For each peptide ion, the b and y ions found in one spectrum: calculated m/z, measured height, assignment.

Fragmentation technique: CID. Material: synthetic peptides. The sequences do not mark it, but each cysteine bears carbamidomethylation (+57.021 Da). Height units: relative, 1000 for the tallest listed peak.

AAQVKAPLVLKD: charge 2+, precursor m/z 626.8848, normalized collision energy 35
'262.140','271' y2
'271.140','269' b3
'285.174','7' b6(2+)
'370.208','251' b4
'375.224','345' y3
'378.237','14' y7(2+)
'390.242','48' b8(2+)
'439.777','97' b9(2+)
'442.284','208' y8(2+)
'474.292','97' y4
'491.818','36' y9(2+)
'496.319','155' b10(2+)
'498.303','186' b5
'555.848','163' y10(2+)
'560.366','820' b11(2+)
'569.341','556' b6
'587.376','93' y5
'591.366','221' y11(2+)
'684.429','357' y6
'755.466','454' y7
'779.477','116' b8
'878.546','980' b9
'883.561','406' y8
'982.630','331' y9
'991.630','1000' b10
'1110.688','9' y10
'1119.725','41' b11

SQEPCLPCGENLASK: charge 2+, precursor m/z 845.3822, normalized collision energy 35
'305.182','18' y3
'345.140','102' b3
'418.266','15' y4
'442.193','3' b4
'488.232','6' y9(2+)
'532.309','42' y5
'544.774','5' y10(2+)
'602.224','29' b5
'624.789','29' y11(2+)
'661.352','14' y6
'673.316','1000' y12(2+)
'715.308','358' b6
'718.373','58' y7
'737.837','165' y13(2+)
'801.866','28' y14(2+)
'812.361','40' b7
'878.404','28' y8
'972.391','23' b8
'975.456','931' y9
'1029.413','6' b9
'1088.541','83' y10
'1158.455','28' b10
'1248.571','25' y11
'1272.498','8' b11
'1345.624','553' y12
'1385.582','30' b12
'1456.620','62' b13
'1474.667','41' y13
'1543.652','20' b14

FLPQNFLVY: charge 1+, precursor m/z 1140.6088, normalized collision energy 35
'358.213','12' b3
'394.234','1' y3
'486.271','22' b4
'541.302','5' y4
'600.314','164' b5
'655.345','7' y5
'747.382','159' b6
'783.404','7' y6
'860.466','246' b7
'880.456','1000' y7
'959.535','956' b8
'993.540','5' y8

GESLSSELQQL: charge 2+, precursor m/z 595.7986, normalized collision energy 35
'187.071','29' b2
'260.160','404' y2
'274.103','131' b3
'387.187','193' b4
'388.219','369' y3
'474.219','700' b5
'501.303','766' y4
'561.251','441' b6
'630.346','501' y5
'690.294','608' b7
'717.378','637' y6
'803.378','616' b8
'804.410','832' y7
'917.494','74' y8
'931.437','1000' b9
'1004.526','13' y9
'1059.495','584' b10